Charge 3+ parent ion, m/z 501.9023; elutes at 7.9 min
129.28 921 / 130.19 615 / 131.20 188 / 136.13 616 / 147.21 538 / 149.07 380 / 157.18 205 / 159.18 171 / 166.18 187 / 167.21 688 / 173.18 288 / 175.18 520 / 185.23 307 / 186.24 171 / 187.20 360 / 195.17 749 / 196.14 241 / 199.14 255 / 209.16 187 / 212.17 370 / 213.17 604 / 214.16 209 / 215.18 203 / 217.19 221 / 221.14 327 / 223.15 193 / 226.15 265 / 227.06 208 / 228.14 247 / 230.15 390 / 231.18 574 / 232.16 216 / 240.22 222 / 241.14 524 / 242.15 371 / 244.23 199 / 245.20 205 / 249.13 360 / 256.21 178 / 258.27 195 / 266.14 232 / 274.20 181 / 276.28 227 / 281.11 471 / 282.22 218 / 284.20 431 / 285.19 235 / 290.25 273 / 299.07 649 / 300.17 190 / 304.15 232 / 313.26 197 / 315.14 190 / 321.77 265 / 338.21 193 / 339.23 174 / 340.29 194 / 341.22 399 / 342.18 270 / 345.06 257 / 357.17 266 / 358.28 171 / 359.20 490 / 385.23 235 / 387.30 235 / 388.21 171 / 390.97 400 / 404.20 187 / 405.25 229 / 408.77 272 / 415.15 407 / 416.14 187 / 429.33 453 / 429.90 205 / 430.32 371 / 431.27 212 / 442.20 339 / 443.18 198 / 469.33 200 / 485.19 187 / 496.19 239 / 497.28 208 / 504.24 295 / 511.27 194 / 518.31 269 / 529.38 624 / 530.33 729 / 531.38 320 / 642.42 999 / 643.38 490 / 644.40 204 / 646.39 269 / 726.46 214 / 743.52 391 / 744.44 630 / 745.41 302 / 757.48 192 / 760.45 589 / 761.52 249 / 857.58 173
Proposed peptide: EEDGTTQTLSTGHK
Assignment confidence: 99%
Modified residues: none
Chemical formula: C60H98N18O27
Monoisotopic mass: 1502.6849 Da
Error: +0.1 ppm
Bonds covered: 7 of 13
Protein match: Uncharacterized protein LOC725061 (LOC725061, A0A7M7LKI9)
Protein's organism: Apis mellifera
Neutral mass: 1502.685 Da
Labelled peaks:
m/z 147.21: y1
m/z 284.20: y2
m/z 341.22: y3
m/z 442.20: y4
m/z 529.38: y5
m/z 642.42: y6
m/z 743.52: y7
m/z 241.14: b2-H2O
m/z 231.18: a2
m/z 643.38: y6 13C

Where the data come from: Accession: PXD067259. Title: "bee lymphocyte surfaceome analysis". Sample organism: Apis mellifera. The study maps the cell surface proteome (surfaceome) of honey bee hemocytes to catalogue proteins that mediate immune cell interactions. Hemocytes were shaved with trypsin to release surface peptides, which were analysed by shotgun proteomics alongside transcriptomics. Sample conditions: material: hemocytes; extract: cell-surface tryptic shaving peptides. The proteins underwent trypsin digestion. Peptides were fragmented with HCD and the spectra were recorded on Orbitrap Exploris 240. MS2 resolution: low (0.5 m/z tolerance).